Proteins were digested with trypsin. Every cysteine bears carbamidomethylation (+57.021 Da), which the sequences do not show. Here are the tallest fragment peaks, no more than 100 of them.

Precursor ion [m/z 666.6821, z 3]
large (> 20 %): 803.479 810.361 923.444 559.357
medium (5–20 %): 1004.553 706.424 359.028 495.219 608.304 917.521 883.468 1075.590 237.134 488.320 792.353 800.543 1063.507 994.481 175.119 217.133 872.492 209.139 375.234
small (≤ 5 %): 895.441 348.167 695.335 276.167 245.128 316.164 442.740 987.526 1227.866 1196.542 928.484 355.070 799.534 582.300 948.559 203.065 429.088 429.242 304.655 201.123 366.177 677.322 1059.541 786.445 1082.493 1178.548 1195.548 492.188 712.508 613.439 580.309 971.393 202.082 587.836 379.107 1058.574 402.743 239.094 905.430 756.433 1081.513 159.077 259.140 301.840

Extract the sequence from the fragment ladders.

Neutral precursor mass: 1997.024 Da, from m/z 666.6821 at charge 3+.

y ions, from the C-terminus, starting at water plus a proton (19.018):
y1 175.119: +156.101 = R
y2 276.167: +101.048 = T
y3 375.234: +99.067 = V
y4 488.320: +113.086 = L/I
y5 559.357: +71.037 = A
y6 706.424: +147.067 = F
y7 803.479: +97.055 = P
y8 917.521: +114.042 = N
y9 1004.553: +87.032 = S
y10 1075.590: +71.037 = A
Final y -> MH+: 922.44 = an unresolved gap

Stepping through the b ions from the N-terminus, beginning from a proton (1.007):
b2 237.134: +236.127 = a gap, perhaps H + V
b3 366.177: +129.043 = E
b4 495.219: +129.042 = E
b5 608.304: +113.085 = L/I
b6 695.335: +87.031 = S
b7 810.361: +115.026 = D
b8 923.444: +113.083 = L/I
b9 994.481: +71.037 = A
b10 1081.513: +87.032 = S
b11 1195.548: +114.035 = N

Partial sequence: <236.127>EELSDLASNPFALVTR. Leu and Ile weigh the same, so both are written L.

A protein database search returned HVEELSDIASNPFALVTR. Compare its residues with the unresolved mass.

HV weighs 236.127, for the gap of 236.127.
Calculated mass 1997.022 Da; observed 1997.024 Da.

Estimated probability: 99%
Annotation: 159.077 -> int(AS), 175.119 -> y1+, 201.123 -> int(LS), 202.082 -> int(SN), 203.065 -> int(SD), 209.139 -> a2+, 217.133 -> int(PF-CO), 237.134 -> b2+, 245.128 -> int(PF), 259.140 -> y2-NH3+, 276.167 -> y2+, 304.655 -> b5++, 316.164 -> int(PFA), 348.167 -> b6++, 366.177 -> b3+, 375.234 -> y3+, 488.320 -> y4+, 495.219 -> b4+, 559.357 -> y5+, 580.309 -> a5+, 608.304 -> b5+, 677.322 -> b6-H2O+, 695.335 -> b6+, 706.424 -> y6+, 786.445 -> y7-NH3+, 792.353 -> b7-H2O+, 803.479 -> y7+, 810.361 -> b7+, 905.430 -> b8-H2O+, 917.521 -> y8+, 923.444 -> b8+, 987.526 -> y9-NH3+, 994.481 -> b9+, 1004.553 -> y9+, 1063.507 -> b10-H2O+, 1075.590 -> y10+, 1081.513 -> b10+, 1195.548 -> b11+